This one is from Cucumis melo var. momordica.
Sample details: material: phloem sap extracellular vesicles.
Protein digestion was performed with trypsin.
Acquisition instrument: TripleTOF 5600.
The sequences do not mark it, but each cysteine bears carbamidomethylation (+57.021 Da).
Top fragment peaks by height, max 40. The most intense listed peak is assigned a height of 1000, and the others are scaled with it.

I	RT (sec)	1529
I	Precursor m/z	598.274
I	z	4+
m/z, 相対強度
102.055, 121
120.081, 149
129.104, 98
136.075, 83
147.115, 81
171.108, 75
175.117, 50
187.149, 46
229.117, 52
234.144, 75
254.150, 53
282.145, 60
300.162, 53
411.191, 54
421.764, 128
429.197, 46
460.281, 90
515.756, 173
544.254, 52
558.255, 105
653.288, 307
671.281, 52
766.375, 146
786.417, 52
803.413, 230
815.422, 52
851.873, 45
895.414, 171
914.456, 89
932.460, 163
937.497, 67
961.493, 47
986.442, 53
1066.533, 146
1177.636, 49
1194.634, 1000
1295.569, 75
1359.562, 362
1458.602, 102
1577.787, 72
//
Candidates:
1. RRDNPEAM[Oxidation]EEDVEDEVAEIK [90%]
Chemical formula: C96H156N28O41S
Calculated monoisotopic mass: 2389.0703 Da
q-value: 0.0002
Protein match: Cell division cycle protein 48-like protein (E5676_scaffold202G00210, A0A5A7VA04)
Location: 717-736
Organism: Cucumis melo
Observed mass: 2389.067 Da
Residues the ladder does not order: R1-M8, E10-D11, D14-V16, A17-I19
Fragment annotation:
147.115  y1
460.281  y4
803.413  y7
932.460  y8
986.442  b8
558.255  b9++
1359.562  b11
1458.602  b12
129.104  y1-H2O
914.456  y8-H2O
1295.569  b11-CH4SO
671.281  b11-H2O++
429.197  int. EVAE
102.055  imm. E